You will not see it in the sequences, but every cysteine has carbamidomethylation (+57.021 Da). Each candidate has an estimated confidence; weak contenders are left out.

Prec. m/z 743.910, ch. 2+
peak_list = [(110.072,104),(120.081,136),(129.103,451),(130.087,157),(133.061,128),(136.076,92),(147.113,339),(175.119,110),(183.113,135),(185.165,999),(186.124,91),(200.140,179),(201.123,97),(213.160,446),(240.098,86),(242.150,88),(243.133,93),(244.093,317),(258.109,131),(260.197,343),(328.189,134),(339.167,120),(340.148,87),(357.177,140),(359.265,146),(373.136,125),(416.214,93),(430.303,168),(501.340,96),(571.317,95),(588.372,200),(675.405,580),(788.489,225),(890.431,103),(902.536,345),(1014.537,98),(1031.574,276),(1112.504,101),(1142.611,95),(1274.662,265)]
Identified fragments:
129.10: y1-H2O
130.09: y1-NH3
147.11: y1
183.11: int LS-H2O
185.17: a2
201.12: int LS
213.16: b2
240.10: int QE-H2O
242.15: int AAV
244.09: int DQ
258.11: int QE
260.20: y2
328.19: b3
357.18: int LDQ
359.27: y3
373.14: int DQE
430.30: y4
501.34: y5
571.32: y11-H2O²⁺
588.37: y6
675.41: y7
788.49: y8
902.54: y9
1031.57: y10
1142.61: y11-NH3
1274.66: y12
Proposed sequence: VLDQENLSSAAVLK
Posterior probability: 99%
Modified residues: none
Elemental formula: C64H111N17O23
Calculated mass: 1485.8039 Da
Bond coverage: 12 of 13
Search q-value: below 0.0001
Order not fixed by the main ion series: V1-L2

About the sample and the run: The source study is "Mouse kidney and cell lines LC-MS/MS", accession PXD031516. Sample organism: Mus musculus. Recorded for this sample: genotype: wild type. Proteins were subjected to digestion with trypsin. Fragmented using HCD.